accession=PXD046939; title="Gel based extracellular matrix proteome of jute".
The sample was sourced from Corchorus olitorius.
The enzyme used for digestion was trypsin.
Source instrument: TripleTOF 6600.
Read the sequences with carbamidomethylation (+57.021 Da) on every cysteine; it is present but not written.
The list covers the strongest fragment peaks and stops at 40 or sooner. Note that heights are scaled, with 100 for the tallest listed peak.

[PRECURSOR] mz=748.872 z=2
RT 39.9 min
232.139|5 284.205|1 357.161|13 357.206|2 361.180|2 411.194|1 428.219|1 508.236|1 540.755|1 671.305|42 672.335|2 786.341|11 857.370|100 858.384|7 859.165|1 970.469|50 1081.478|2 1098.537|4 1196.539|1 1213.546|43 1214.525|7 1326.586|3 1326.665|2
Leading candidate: AVLDQLADYFEGR
Certainty: 99%
Modifications: none
Molecular formula: C67H101N17O22
Theoretical neutral mass: 1495.7307 Da
Share of listed intensity explained: 91%
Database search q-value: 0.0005
Protein match: Rubisco LSMT substrate-binding domain-containing protein (COLO4_08768, A0A1R3KES4)
Observed mass: 1495.729 Da
Residues the ladder does not order: A1-V2, G12-R13
Peak assignments: y2 +GR (232.139) | y3 +E (361.180) | y4 +F (508.236) | y5 +Y (671.305) | y6 +D (786.341) | y7 +A (857.370) | y8 +L (970.469) | y9 +Q (1098.537) | y10 +D (1213.546) | y11 +L (1326.665) | b3 +AVL (284.205) | y9-NH3 (1081.478) | y9-H2O++ (540.755) | y10-NH3 (1196.539) | internal DQLA (428.219) | y7 iso1 (858.384)